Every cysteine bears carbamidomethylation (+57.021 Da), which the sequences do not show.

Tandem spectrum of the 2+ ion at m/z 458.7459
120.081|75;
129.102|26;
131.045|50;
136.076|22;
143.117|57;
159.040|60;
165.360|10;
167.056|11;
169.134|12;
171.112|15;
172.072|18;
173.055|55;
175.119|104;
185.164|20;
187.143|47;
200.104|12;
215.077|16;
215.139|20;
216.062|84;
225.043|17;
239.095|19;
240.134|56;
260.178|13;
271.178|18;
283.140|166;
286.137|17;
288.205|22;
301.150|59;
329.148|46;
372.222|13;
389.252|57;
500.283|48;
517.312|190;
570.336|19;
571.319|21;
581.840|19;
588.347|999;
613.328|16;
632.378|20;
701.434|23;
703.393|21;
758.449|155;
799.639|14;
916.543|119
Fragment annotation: 175.119 y1 +R, 288.205 y2 +L, 389.252 y3 +T, 517.312 y4 +Q, 588.347 y5 +A, 701.434 y6 +I, 758.449 y7 +G, 159.040 b1 +[+43.0058]-D, 216.062 b2 +G, 329.148 b3 +I, 271.178 y2-NH3, 372.222 y3-NH3, 500.283 y4-NH3, 570.336 y5-H2O, 571.319 y5-NH3, 131.045 a1, 301.150 a3, 143.117 int. GI-CO, 171.112 int. GI, 187.143 int. TL-CO, 200.104 int. AQ, 215.139 int. TL
Match: [+43.0058]-DGIAQTLR, probability 0.90
Mods: carbamylation on the N-terminus
Calculated monoisotopic mass: 915.4774 Da
Error: -0.2 ppm
Share of listed intensity explained: 74%
Bond coverage: 7 of 7
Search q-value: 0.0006
Neutral mass: 915.477 Da
Order not fixed by the main ion series: none

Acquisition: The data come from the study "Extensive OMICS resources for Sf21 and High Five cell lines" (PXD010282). Species in the dataset: Spodoptera frugiperda and Trichoplusia ni. Experimental condition: strain: High Five; material: cells; extract: tryptic peptides, high pH reversed-phase prefractionated; method: MaxQuant Andromeda peak list, HCD FTMS. Peptides were produced with trypsin as the protease. Processing: isotope clusters collapsed and converted to charge 1; other peaks left as measured.